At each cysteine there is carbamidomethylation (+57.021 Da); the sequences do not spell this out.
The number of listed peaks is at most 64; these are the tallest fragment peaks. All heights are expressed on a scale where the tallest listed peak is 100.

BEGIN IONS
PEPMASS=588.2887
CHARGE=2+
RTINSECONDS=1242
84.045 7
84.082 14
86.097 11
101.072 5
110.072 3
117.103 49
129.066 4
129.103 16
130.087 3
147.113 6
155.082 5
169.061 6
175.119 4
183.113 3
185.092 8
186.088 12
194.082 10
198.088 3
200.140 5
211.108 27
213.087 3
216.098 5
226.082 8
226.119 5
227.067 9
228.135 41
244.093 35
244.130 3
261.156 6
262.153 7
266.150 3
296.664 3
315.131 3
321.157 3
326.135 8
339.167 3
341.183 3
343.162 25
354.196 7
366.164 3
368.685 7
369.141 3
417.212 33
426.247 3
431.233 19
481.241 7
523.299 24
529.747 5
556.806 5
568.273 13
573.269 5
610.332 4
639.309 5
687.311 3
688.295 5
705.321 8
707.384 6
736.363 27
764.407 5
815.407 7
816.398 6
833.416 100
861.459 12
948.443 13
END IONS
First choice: VQDPPASGYNK 99%
Modified residues: none
Monoisotopic mass: 1174.5619 Da
Mass error: +0.8 ppm
Share of listed intensity explained: 63%
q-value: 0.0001
From protein: Transferrin receptor protein 1 (LOC115573414, A0A671UJZ8)
Protein positions: 193-203
Species: Sparus aurata
Interpreted peaks: y1 (147.113), y2 (261.156), y4 (481.241), y5 (568.273), y6 (639.309), y7 (736.363), y7++ (368.685), y8 (833.416), y8++ (417.212), y9 (948.443), b2 (228.135), b3 (343.162), y1-H2O (129.103), y1-NH3 (130.087), y2-NH3 (244.130), y8-H2O (815.407), y10-H2O++ (529.747), b2-NH3 (211.108), b3-NH3 (326.135), a2 (200.140), int DP-CO (185.092), int ASG-H2O (198.088), int DP (213.087), int ASG (216.098), int QD (244.093), int PPA (266.150), int PPASGY (573.269), Q-NH3 immonium (84.045), K-NH3 immonium (84.082), Q immonium (101.072)

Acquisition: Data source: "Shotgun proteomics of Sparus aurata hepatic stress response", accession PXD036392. Derived from Sparus aurata. Protease used: trypsin. The spectra were recorded on Q Exactive.